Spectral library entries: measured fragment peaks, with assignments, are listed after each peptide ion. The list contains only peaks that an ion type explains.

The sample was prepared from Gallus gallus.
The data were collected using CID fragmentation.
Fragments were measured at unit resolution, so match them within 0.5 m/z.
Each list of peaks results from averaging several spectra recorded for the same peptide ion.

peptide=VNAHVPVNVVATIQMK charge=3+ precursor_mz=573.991
- 395.90[6] = y7^2
- 406.30[6] = y3
- 416.40[21] = b8^2
- 465.90[100] = b9^2
- 515.40[73] = b10^2
- 519.30[13] = y4
- 551.00[38] = b11^2
- 601.50[12] = b12^2
- 620.40[31] = y5
- 621.40[7] = y5 M+1
- 649.00[14] = b13-H2O^2
- 658.00[4] = b13^2
- 673.40[12] = y6-H2O
- 691.40[66] = y6
- 692.40[15] = y6 M+1
- 717.40[7] = b7
- 722.00[8] = b14^2
- 772.40[16] = y7-H2O
- 787.60[9] = b15^2
- 790.40[30] = y7
- 791.40[8] = y7 M+1
- 831.40[13] = b8
- 832.40[4] = b8 M+1
- 930.40[18] = b9
- 931.50[6] = b9 M+1
Match confidence: almost certain

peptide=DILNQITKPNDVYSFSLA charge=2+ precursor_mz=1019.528
- 687.30[14] = y6
- 697.40[25] = b6
- 781.30[14] = b7-NH3
- 798.30[25] = b7
- 849.00[17] = y15^2
- 874.90[19] = b15^2
- 909.40[53] = b8-NH3
- 918.50[30] = b16^2
- 926.40[74] = b8
- 927.30[20] = b8 M+1
- 974.80[43] = b17^2
- 1112.40[100] = y10
- 1113.50[34] = y10 M+1
- 1240.60[21] = y11
- 1341.60[17] = y12
- 1342.70[16] = y12 M+1
- 1351.50[37] = b12
- 1352.60[17] = b12 M+1
- 1514.60[45] = b13
- 1515.70[18] = b13 M+1
- 1601.70[13] = b14
- 1602.60[11] = b14 M+1
- 1748.70[12] = b15
Match confidence: almost certain

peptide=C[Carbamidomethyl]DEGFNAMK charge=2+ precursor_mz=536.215
- 276.10[13] = b2
- 278.20[4] = y2
- 349.20[4] = y3
- 405.20[19] = b3
- 463.30[13] = y4
- 527.50[100] = precursor-H2O^2
- 610.30[8] = y5
- 667.30[31] = y6
- 668.40[9] = y6 M+1
- 796.30[31] = y7
- 797.40[9] = y7 M+1
- 911.50[4] = y8
- 925.30[5] = b8
Match confidence: almost certain

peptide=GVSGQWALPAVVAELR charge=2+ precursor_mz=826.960
- 288.30[2] = y2
- 429.30[3] = b5
- 488.40[6] = y4
- 587.40[11] = y5
- 597.30[5] = b6-H2O
- 598.30[5] = b6-NH3
- 615.30[9] = b6
- 686.30[13] = b7 or y6
- 749.00[3] = y14^2
- 781.40[17] = b8-H2O
- 799.30[47] = b8
- 800.40[11] = b8 M+1
- 854.50[100] = y8
- 855.50[23] = y8 M+1
- 967.60[37] = y9
- 968.60[10] = y9 M+1
- 1038.60[35] = y10
- 1039.60[11] = y10 M+1
- 1066.40[8] = b11
- 1067.50[3] = b11 M+1
- 1224.70[19] = y11
- 1225.70[8] = y11 M+1
Match confidence: almost certain

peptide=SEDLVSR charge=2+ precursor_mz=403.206
- 175.20[7] = y1
- 189.10[13] = a2
- 199.10[4] = b2-H2O
- 217.10[32] = b2
- 262.20[18] = y2
- 332.10[13] = b3
- 361.30[27] = y3
- 362.40[2] = y3 M+1
- 394.30[22] = precursor-H2O^2
- 417.20[4] = a4
- 427.20[2] = b4-H2O
- 445.20[11] = b4
- 474.40[13] = y4
- 475.40[1] = y4 M+1
- 526.20[4] = b5-H2O
- 544.20[8] = b5
- 545.30[2] = b5 M+1
- 589.40[100] = y5
- 590.40[8] = y5 M+1
Match confidence: almost certain